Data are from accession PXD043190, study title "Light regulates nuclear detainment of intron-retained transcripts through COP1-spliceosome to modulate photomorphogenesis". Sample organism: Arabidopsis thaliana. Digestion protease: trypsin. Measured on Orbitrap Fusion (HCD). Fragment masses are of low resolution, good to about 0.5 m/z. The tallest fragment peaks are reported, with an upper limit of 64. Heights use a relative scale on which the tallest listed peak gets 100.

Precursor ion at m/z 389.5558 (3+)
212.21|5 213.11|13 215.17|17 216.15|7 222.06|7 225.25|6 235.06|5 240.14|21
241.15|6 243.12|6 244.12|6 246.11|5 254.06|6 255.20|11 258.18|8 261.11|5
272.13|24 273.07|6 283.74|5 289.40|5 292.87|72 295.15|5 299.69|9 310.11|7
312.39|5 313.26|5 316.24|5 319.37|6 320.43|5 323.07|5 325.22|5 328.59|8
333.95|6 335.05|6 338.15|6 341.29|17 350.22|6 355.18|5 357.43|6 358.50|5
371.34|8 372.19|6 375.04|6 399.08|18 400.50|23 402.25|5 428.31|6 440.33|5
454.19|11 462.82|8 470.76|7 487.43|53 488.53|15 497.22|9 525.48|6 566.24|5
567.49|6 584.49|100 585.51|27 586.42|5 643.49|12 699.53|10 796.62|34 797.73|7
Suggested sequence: LEKPDPSKPR [0.99]
Mods: none | Calculated mass: 1165.6455 Da | Precursor error: +0.0 ppm | Bond coverage: 6 of 9 | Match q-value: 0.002 | Observed mass: 1165.646 Da | Cleavage: one end was not made by the enzyme | Order not fixed by the main ion series: L1-K3, K8-P9
Peaks accounted for: {"584.49": "y5", "292.87": "y5^2+", "487.43": "y4", "796.62": "y7", "585.51": "y5 isotope", "400.50": "y3", "399.08": "y7^2+", "215.17": "a2", "488.53": "y4 isotope", "255.20": "y2-17", "699.53": "y6", "497.22": "b9^2+", "371.34": "b3", "797.73": "y7 isotope", "225.25": "b2-18"}